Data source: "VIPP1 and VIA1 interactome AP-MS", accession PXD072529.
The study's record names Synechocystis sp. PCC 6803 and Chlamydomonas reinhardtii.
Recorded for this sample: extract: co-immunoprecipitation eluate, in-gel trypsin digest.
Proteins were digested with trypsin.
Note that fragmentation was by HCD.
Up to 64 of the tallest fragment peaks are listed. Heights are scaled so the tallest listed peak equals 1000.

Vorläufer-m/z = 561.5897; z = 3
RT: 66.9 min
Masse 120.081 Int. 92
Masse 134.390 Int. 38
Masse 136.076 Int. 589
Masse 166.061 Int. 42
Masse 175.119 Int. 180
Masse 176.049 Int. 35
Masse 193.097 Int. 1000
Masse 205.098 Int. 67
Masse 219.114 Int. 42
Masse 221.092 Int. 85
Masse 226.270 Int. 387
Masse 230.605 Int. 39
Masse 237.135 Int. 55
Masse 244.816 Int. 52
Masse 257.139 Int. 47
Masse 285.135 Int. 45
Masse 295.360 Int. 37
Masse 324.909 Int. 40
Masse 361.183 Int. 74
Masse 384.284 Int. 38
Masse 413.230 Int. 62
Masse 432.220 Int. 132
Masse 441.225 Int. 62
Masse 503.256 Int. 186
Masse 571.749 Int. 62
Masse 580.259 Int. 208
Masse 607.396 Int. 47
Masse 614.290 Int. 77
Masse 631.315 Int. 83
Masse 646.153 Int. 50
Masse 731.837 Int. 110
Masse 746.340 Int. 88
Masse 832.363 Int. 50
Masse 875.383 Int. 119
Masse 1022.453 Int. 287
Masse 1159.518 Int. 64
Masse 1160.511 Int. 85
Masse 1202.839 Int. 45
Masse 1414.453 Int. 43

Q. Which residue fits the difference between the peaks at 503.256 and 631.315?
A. The gap equals 128.059 and corresponds to glutamine (Q), which has a residue mass of 128.059.

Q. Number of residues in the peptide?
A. 15 residues in total.

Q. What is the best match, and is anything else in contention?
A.
#1 GYGFVHFEDQAAADR (99%)

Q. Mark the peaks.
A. 175.119 y1, 361.183 y3, 432.220 y4, 503.256 y5, 631.315 y6, 746.340 y7, 875.383 y8, 1022.453 y9, 1159.518 y10, 580.259 y10 2+, 731.837 y13 2+, 221.092 b2, 614.290 y6-NH3, 571.749 y10-NH3 2+, 193.097 a2, 205.098 internal GF, 237.135 internal VH, 257.139 internal HF-CO, 285.135 internal HF, 441.225 internal GFVH, 120.081 immonium F, 136.076 immonium Y, 1160.511 y10 isotope

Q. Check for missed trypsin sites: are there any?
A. The peptide contains none.

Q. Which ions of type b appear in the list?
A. b2.

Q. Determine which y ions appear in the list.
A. y1, y3, y4, y5, y6, y7, y8, y9, y10 and y13.

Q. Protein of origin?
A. Polyadenylate-binding protein (CHLRE_01g039300v5, A0A2K3E7A5, Chlamydomonas reinhardtii), residues 155 to 169; number of other genes with the same peptide: 1.